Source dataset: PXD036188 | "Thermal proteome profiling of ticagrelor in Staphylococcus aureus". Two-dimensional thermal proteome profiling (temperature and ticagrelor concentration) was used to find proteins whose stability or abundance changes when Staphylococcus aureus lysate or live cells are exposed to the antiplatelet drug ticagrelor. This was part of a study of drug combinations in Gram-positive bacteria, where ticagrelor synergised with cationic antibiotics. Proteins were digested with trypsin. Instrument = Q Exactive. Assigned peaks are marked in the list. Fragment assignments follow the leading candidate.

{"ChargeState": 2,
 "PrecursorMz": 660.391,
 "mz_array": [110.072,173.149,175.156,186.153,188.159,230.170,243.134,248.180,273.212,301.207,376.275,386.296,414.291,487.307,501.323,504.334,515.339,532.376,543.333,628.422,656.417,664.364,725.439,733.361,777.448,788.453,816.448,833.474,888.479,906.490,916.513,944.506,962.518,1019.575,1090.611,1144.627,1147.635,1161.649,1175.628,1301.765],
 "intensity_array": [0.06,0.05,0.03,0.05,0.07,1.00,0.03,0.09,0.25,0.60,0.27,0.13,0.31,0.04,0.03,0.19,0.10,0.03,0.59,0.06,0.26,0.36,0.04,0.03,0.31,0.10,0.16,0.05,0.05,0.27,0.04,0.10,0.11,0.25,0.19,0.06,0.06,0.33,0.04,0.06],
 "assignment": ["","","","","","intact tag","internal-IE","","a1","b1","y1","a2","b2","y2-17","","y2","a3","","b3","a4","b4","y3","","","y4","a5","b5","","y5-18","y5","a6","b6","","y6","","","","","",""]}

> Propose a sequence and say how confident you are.
[TMT6plex]-AIELC[Carbamidomethyl]QK[TMT6plex] 0.99

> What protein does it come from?
Amidohydrolase (D7S40_04785, A0A641A7E0), residues 86 to 92 (other genes whose proteins hold it: 16).

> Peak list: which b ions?
b1, b2, b3, b4, b5 and b6.